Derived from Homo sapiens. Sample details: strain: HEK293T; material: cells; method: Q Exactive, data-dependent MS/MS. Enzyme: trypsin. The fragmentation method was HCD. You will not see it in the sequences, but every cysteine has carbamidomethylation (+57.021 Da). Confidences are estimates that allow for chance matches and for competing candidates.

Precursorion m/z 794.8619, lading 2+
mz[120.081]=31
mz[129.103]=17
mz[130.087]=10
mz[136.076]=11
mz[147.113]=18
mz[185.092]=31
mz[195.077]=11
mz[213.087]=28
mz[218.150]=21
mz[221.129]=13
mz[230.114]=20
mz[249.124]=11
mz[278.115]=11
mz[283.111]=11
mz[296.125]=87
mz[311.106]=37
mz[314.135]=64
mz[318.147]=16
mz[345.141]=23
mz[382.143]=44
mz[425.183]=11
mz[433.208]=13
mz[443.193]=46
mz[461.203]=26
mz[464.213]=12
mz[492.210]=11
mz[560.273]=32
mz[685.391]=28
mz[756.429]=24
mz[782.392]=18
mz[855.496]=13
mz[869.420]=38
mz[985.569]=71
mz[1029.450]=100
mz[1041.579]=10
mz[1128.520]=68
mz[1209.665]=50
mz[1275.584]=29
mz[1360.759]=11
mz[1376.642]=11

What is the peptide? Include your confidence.
DPTFVCSGCSFLAK (99%)

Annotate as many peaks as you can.
120.081 [imm. F] | 129.103 [y1-18] | 130.087 [y1-17] | 147.113 [y1] | 185.092 [a2] | 195.077 [b2-18] | 213.087 [b2] | 218.150 [y2] | 221.129 [int(TF-28)] | 249.124 [int(TF)] | 296.125 [b3-18] | 314.135 [b3] | 433.208 [a4] | 443.193 [b4-18] | 461.203 [b4] | 560.273 [b5] | 782.392 [y7] | 869.420 [y8] | 1029.450 [y9] | 1128.520 [y10] | 1275.584 [y11] | 1376.642 [y12]

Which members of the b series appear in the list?
b2, b3, b4 and b5.

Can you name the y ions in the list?
y1, y2, y7, y8, y9, y10, y11 and y12.